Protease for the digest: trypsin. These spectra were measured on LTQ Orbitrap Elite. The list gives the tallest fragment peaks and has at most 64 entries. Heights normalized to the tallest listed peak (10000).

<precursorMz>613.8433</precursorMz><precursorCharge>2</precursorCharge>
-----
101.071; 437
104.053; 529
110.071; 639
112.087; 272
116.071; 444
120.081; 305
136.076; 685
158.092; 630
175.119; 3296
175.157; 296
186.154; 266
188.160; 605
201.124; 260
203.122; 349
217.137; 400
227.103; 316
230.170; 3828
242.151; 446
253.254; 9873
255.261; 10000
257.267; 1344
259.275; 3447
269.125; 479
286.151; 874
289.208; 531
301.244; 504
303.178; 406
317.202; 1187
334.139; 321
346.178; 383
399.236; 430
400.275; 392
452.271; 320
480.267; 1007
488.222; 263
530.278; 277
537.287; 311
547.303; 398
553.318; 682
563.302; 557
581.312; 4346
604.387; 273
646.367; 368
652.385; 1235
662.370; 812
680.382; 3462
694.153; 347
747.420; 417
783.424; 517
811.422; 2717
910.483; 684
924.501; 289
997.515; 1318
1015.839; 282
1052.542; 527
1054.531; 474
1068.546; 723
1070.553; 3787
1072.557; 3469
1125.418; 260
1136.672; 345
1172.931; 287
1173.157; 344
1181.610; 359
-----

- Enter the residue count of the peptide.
  The peptide has 8 residues.

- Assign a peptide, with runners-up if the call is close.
  1) (+229.16)-SYTVMLQR, 0.99

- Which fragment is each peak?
  101.071 imm. Q, 104.053 imm. M, 112.087 imm. R-NH3, 136.076 imm. Y, 158.092 y1-NH3, 175.119 y1, 230.170 cleaved tag, 286.151 y2-NH3, 289.208 a1, 303.178 y2, 317.202 b1, 399.236 y3-NH3, 452.271 a2, 480.267 b2, 530.278 y4-NH3, 547.303 y4, 553.318 a3, 563.302 b3-H2O, 581.312 b3, 646.367 y5, 652.385 a4, 662.370 b4-H2O, 680.382 b4, 747.420 y6, 783.424 a5, 811.422 b5, 910.483 y7, 924.501 b6

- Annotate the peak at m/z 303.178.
  It is y2 at m/z 303.178: the last 2 residues (QR), charge 1+.

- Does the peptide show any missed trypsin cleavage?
  Zero missed sites.

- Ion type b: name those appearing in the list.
  b1, b2, b3, b4, b5 and b6.